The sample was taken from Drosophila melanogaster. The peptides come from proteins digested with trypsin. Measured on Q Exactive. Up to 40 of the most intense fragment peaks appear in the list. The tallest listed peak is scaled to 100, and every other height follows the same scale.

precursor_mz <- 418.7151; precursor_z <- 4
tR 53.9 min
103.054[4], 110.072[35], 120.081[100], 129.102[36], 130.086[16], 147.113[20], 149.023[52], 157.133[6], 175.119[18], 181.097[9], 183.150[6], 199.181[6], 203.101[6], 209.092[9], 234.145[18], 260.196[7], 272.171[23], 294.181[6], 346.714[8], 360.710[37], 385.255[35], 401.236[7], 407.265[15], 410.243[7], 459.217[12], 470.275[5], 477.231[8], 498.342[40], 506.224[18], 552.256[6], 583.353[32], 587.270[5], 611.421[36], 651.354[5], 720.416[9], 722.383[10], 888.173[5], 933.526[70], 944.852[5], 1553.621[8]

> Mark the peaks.
y1 147.113, y2 234.145, y4 477.231, b4 470.275, b5 583.353, b6 720.416, b6++ 360.710, b7++ 410.243, b8 933.526, y1-H2O 129.102, y1-NH3 130.086, y4-H2O 459.217, b7-H2O++ 401.236, imm. H 110.072, imm. F 120.081

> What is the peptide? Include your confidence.
VRDVIHVNFDENSK
Certainty: 0.99

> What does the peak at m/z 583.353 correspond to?
The ion at m/z 583.353 is b5, corresponding to the first 5 residues (VRDVI), charge 1+.